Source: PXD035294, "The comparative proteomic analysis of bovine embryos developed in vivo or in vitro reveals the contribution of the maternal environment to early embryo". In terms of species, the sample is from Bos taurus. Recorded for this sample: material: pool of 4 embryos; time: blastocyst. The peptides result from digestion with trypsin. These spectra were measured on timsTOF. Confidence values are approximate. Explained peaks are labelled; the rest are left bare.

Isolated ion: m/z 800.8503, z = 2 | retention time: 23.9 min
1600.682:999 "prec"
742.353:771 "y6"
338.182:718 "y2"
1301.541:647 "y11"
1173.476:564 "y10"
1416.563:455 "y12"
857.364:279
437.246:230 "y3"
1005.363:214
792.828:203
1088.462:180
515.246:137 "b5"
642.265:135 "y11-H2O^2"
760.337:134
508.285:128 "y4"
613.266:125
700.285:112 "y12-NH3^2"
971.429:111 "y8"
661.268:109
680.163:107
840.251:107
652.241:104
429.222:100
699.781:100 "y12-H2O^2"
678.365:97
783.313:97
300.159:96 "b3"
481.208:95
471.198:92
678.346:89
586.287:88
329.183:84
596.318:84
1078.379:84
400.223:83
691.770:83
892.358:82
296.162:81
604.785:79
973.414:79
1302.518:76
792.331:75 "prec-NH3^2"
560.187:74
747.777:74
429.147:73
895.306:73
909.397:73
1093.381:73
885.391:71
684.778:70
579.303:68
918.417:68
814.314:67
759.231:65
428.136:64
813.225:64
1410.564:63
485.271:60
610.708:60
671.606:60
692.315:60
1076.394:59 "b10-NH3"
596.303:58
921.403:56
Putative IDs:
1. ALDQSDNDM[+15.9949]SAVYR, 0.99
Modified residues: oxidation on M9
Molecular formula: C64H101N19O27S
Mass error: +1.6 ppm
Share of listed intensity explained: 55%
Bonds covered: 9 of 13
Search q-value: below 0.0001
Protein: Cytokine-like nuclear factor N-PAC (GLYR1, A4FUF0)
Protein positions: 536-549
Taxon: Bos taurus
Observed mass: 1599.686 Da
Order not shown by the fragments: A1-L2, N7-D8, M9-S10, Y13-R14